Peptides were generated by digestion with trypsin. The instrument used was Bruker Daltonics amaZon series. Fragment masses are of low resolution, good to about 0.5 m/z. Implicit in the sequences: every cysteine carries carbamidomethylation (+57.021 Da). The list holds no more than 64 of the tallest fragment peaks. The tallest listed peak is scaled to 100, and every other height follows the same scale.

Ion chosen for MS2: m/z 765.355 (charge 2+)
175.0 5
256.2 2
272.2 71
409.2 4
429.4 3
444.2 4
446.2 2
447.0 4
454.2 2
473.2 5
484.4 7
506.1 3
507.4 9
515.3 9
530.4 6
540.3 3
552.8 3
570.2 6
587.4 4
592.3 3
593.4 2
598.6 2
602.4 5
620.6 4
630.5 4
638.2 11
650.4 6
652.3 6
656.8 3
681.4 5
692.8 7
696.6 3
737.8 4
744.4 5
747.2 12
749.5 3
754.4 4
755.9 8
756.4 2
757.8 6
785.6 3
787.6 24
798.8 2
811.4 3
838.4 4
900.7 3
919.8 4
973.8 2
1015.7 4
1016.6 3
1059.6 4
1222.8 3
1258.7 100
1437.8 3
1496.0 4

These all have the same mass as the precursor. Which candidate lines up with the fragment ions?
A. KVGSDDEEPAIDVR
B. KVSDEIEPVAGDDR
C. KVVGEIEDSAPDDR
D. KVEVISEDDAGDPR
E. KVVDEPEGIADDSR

D fits best.

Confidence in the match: 0.99
Peak labels:
175.0: y1
272.2: y2
444.2: y4
515.3: y5
630.5: y6
587.4: y11^2
785.6: b7
900.7: b8
1015.7: b9
1258.7: b12
638.2: b6-18
756.4: precursor-18^2
1016.6: b9 isotope